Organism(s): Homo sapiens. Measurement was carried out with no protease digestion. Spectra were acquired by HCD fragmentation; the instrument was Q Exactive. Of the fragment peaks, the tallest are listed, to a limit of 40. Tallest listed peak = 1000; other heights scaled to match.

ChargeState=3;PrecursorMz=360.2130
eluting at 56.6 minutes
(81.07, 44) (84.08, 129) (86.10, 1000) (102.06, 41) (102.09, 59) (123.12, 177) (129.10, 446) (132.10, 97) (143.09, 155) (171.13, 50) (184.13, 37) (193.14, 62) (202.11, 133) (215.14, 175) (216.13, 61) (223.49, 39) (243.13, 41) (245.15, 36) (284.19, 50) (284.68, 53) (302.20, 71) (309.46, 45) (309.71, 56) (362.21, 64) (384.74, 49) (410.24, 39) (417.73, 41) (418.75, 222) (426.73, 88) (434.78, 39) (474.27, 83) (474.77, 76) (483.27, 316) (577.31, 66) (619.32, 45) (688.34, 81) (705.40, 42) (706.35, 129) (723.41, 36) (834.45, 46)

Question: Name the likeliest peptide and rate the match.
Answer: LEIRGYSKL, 99%

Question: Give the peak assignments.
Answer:
132.10: y1
362.21: y6++
418.75: y7++
483.27: y8++
243.13: b2
474.27: b8++
705.40: y6-H2O
410.24: y7-NH3++
474.77: y8-NH3++
215.14: a2
216.13: internal-SK
84.08: immonium K-NH3
86.10: immonium L/I
102.06: immonium E

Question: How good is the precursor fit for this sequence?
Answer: The m/z calculates to 360.2134, so the error is -1.0 ppm.

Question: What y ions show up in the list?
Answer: y1, y6, y7 and y8.

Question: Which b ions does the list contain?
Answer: b2 and b8.

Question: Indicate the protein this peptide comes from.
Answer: Lathosterol oxidase (SC5D, O75845), residues 97 to 105.